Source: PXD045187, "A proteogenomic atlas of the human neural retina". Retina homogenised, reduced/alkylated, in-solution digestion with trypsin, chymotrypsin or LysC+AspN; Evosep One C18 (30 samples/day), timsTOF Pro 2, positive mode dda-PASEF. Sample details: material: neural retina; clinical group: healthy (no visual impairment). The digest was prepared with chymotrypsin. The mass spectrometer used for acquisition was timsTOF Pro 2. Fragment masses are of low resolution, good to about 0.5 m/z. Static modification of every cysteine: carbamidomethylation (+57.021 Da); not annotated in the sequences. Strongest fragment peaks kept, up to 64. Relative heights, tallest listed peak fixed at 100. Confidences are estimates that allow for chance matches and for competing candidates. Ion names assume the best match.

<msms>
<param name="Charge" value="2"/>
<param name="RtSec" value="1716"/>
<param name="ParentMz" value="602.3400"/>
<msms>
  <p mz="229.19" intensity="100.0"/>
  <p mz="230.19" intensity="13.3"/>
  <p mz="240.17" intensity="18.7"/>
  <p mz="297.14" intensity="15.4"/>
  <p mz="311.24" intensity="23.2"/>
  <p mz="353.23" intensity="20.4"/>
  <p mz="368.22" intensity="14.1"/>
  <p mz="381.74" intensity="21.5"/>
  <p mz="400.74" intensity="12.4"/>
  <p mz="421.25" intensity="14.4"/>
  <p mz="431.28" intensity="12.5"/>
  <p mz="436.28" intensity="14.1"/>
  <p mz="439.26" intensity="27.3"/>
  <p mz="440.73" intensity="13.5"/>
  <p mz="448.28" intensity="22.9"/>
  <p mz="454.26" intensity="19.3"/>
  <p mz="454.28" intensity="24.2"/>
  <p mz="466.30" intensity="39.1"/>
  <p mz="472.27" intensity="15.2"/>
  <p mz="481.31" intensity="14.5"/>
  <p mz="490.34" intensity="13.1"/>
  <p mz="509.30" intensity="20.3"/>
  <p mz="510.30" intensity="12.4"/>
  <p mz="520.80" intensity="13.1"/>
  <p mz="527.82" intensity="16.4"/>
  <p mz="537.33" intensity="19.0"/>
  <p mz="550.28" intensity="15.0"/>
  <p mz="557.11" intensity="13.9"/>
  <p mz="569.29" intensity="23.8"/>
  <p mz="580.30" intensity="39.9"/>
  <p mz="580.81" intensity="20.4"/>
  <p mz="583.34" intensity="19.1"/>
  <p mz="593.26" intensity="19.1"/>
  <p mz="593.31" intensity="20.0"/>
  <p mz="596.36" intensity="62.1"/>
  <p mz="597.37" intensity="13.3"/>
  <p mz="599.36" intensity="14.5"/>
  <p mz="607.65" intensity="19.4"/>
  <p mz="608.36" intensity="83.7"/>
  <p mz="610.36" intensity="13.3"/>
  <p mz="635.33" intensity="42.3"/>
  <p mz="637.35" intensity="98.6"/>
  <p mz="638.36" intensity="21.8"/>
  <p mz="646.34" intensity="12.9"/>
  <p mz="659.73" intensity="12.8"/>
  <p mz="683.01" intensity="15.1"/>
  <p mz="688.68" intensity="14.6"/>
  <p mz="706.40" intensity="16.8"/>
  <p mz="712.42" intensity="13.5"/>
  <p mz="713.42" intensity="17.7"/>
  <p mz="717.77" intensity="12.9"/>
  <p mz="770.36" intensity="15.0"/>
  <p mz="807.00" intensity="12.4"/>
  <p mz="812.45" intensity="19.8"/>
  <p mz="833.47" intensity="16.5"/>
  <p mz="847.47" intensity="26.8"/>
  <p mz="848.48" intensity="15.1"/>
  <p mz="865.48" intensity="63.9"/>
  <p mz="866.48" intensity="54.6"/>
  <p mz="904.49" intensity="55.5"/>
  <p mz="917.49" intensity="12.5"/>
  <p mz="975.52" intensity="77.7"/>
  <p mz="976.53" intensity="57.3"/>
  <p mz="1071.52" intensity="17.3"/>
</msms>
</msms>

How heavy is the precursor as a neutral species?
Neutral mass = 2 × (m/z − 1.00728) = 1202.665 Da.

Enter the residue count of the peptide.
It has 14 residues.

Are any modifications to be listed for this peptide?
No, nothing to report.

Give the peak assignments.
229.19  y(2)
596.36  y(7)
865.48  y(10)
240.17  b(3)
436.28  b(5)
537.33  b(6)
608.36  b(7)
847.47  b(10)
904.49  b(11)
975.52  b(12)
481.31  y(6)-H2O
311.24  a(4)
509.30  a(6)
593.31  precursor-H2O^2
597.37  y(7) iso1
848.48  b(10) iso1
976.53  b(12) iso1

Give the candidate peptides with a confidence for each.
{"AAPVPTAPAAGAPL": 0.99}

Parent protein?
Reticulon-4 (RTN4, Q9NQC3), residues 65 to 78.

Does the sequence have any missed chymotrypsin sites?
There are none.

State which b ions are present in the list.
b3, b5, b6, b7, b10, b11 and b12.

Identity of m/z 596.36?
m/z 596.36, ion y(7), the last 7 residues (PAAGAPL), charge 1+.